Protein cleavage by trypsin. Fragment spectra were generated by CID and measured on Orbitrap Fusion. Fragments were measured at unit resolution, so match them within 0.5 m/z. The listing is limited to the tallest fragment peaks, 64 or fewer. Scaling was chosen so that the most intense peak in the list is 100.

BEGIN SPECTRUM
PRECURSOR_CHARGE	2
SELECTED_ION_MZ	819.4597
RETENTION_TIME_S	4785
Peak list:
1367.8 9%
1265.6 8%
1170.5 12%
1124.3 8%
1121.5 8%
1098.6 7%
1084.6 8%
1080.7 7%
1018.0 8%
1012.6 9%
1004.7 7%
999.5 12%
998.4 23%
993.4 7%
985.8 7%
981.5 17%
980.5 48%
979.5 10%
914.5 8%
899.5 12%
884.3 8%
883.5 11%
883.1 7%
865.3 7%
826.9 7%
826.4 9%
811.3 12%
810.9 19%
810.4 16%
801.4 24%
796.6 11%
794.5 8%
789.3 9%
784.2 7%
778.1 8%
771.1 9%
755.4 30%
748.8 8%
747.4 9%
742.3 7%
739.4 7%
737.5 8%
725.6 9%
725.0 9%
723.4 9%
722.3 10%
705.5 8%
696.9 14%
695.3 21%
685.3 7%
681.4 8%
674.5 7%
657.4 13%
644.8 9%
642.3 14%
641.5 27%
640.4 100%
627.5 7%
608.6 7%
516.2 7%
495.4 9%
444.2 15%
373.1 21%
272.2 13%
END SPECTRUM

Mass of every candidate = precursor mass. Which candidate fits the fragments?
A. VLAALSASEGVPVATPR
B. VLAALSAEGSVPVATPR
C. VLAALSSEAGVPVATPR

Answer: B (VLAALSAEGSVPVATPR). Matched ions (b and y): 12 for A, 14 for B and 12 for C.

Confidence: 0.99
Peak assignments:
* 272.2 = y2
* 373.1 = y3
* 444.2 = y4
* 640.4 = y6
* 641.5 = y6+i
* 722.3 = y7-NH3
* 737.5 = b8-H2O
* 739.4 = y7
* 755.4 = b8
* 794.5 = b9-H2O
* 810.4 = precursor-H2O(2+)
* 826.4 = y8
* 883.5 = y9
* 899.5 = b10
* 980.5 = b11-H2O
* 981.5 = b11-H2O+i
* 1012.6 = y10
* 1170.5 = y12